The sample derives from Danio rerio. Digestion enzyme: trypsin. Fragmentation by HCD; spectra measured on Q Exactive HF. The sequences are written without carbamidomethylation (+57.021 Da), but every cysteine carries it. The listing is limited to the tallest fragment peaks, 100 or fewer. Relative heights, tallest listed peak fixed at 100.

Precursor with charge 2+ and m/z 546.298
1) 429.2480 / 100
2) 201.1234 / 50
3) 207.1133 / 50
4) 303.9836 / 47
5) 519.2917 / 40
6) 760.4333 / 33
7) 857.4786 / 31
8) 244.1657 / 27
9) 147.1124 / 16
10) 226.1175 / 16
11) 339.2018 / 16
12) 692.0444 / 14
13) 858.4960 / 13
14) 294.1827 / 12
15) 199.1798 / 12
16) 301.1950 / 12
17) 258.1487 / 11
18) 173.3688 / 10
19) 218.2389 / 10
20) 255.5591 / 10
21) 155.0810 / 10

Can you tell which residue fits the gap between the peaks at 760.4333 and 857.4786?
The residue mass of proline (P) is 97.0528, which matches the gap of 97.0453.

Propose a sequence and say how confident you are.
* SFPGALPQFK [99%]

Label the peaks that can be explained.
429.2480 [y8++] | 207.1133 [a2] | 519.2917 [y4] | 760.4333 [y7] | 857.4786 [y8] | 147.1124 [y1] | 226.1175 [int(PQ)] | 339.2018 [int(LPQ)] | 294.1827 [y2] | 155.0810 [int(PG)]

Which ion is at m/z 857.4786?
Ion y8 is the peak at m/z 857.4786: the last 8 residues (PGALPQFK), charge 1+.

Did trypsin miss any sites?
Missed cleavages: none.

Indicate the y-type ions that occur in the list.
y1, y2, y4, y7 and y8.